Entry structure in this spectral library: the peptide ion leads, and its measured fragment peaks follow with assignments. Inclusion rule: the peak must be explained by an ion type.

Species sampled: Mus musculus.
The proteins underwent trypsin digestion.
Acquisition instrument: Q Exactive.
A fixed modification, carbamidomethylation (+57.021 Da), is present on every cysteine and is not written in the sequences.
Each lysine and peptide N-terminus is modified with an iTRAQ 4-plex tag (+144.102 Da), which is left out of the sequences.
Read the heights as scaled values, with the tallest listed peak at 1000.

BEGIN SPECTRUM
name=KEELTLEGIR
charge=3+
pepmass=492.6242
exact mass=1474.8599
(112.087, 84) imm(R-NH3)
(145.108, 247) tag ion
(158.093, 203) y1-NH3+
(175.119, 920) y1+
(209.156, 80) b1++
(273.678, 234) b2++
(328.198, 76) y3-NH3+
(338.200, 1000) b3++
(345.225, 399) y3+
(394.742, 248) b4++
(436.261, 321) b5-H2O++
(445.266, 153) b5++
(456.257, 68) y4-H2O+
(474.267, 367) y4+
(486.625, 83) prec-H2O+++
(587.352, 349) y5+
(675.393, 194) b3+
(688.400, 404) y6+
(788.479, 74) b4+
(801.485, 138) y7+
(871.515, 91) b5-H2O+
END SPECTRUM
Probability correct: 0.99

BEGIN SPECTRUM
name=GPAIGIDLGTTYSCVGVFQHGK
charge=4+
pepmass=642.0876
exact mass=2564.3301
(110.071, 118) imm(H)
(120.081, 188) imm(F)
(133.043, 85) imm(C(cam))
(136.076, 430) imm(Y)
(143.118, 95) int IG-CO
(145.109, 141) tag ion
(171.113, 76) int IG
(201.124, 123) int ID-CO
(229.118, 99) int ID
(243.152, 97) y3++
(248.070, 127) int SC
(286.140, 161) int GID
(291.215, 396) y1+
(317.128, 76) int CVG
(342.226, 137) a3+
(348.236, 622) y2+
(370.221, 601) b3+
(380.715, 87) y5++
(455.310, 165) a4+
(458.760, 167) y7++
(483.305, 521) b4+
(485.296, 606) y3+
(508.295, 111) y8++
(540.327, 833) b5+
(588.310, 116) y9++
(596.328, 147) y4-NH3+
(613.355, 139) y4+
(631.826, 220) y10++
(653.412, 205) b6+
(713.358, 108) y11++
(760.423, 447) y5+
(768.438, 1000) b7+
(859.492, 81) y6+
(881.528, 96) b8+
(916.513, 510) y7+
(938.544, 102) b9+
(1015.583, 137) y8+
(1175.613, 68) y9+
(1262.645, 88) y10+
END SPECTRUM
Probability correct: 0.99

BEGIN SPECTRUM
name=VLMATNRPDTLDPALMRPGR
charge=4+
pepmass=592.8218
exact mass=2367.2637
(104.053, 30) imm(M)
(141.102, 44) int PA-CO
(145.109, 206) tag ion
(158.092, 29) y1-NH3+
(169.097, 83) int PA
(175.119, 130) y1+
(216.182, 55) a1+
(244.177, 76) b1+
(329.192, 88) y3+
(357.262, 56) b2+
(365.214, 35) y6++
(440.744, 46) y8-NH3++
(449.258, 1000) y8++
(559.341, 34) b4+
(571.810, 42) b9++
(599.308, 72) y5-NH3+
(613.839, 45) y11++
(622.339, 43) b10++
(671.345, 32) y12++
(709.038, 56) y19+++
(712.394, 79) y6-NH3+
(719.880, 44) y13++
(736.390, 108) b12++
(783.432, 61) y7-NH3+
(880.483, 55) y8-NH3+
(897.510, 46) y8+
END SPECTRUM
Probability correct: 0.99

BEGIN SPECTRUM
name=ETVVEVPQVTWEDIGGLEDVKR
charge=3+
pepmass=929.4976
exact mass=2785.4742
(145.109, 297) tag ion
(159.092, 295) imm(W)
(175.119, 243) y1+
(198.124, 86) int PQ-CO
(201.123, 111) int TV
(226.119, 656) int PQ
(229.118, 81) int VE
(246.157, 87) a1+
(260.137, 93) int TW-CO
(274.152, 172) b1+
(288.134, 68) int TW
(325.187, 174) int VPQ
(372.274, 64) int VK
(375.199, 247) b2+
(446.274, 142) a3+
(474.268, 490) b3+
(509.296, 70) y8++
(545.344, 60) a4+
(546.384, 344) y3+
(565.834, 82) y9++
(573.335, 465) b4+
(661.410, 91) y4+
(684.375, 63) b5-H2O+
(702.380, 1000) b5+
(790.455, 72) y5+
(801.448, 568) b6+
(960.560, 95) y7+
(1017.584, 340) y8+
(1130.667, 330) y9+
(1245.685, 137) y10+
(1374.736, 95) y11+
(1560.822, 72) y12+
(1661.854, 71) y13+
END SPECTRUM
Probability correct: 0.99